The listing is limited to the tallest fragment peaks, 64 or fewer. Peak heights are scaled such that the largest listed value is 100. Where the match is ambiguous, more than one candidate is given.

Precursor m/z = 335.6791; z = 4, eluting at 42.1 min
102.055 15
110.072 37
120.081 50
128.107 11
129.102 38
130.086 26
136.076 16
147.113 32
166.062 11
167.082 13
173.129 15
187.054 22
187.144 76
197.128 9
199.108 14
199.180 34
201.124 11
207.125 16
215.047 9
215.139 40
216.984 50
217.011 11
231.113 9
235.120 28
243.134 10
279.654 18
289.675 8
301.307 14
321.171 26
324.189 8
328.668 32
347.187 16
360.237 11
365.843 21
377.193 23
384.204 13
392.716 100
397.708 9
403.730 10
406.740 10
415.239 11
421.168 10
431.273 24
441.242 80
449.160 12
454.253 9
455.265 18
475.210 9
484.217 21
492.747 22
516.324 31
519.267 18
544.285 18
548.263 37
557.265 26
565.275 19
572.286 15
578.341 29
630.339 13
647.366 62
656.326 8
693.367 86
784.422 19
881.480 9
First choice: LLECPHMNVRK - 99%
Modified residues: none
Elemental formula: C57H98N18O15S2
Error: -2.0 ppm
Neutral mass: 1338.687 Da
Peak assignments:
147.113  y1
516.324  y4
647.366  y5
324.189  y5 2+
784.422  y6
392.716  y6 2+
881.480  y7
441.242  y7 2+
492.747  y8 2+
557.265  y9 2+
129.102  y1-H2O
130.086  y1-NH3
630.339  y5-NH3
384.204  y6-NH3 2+
548.263  y9-H2O 2+
199.180  a2
102.055  immonium E
110.072  immonium H

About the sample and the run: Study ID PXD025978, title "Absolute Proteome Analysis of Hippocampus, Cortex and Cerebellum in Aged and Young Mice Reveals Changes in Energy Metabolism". The sample was prepared from Mus musculus. The sample: strain: C57BL/10J; extract: SDS lysate, MED FASP LysC and trypsin digest. Proteins were subjected to digestion with trypsin. Tandem mass spectra were obtained on Q Exactive HF by means of HCD fragmentation.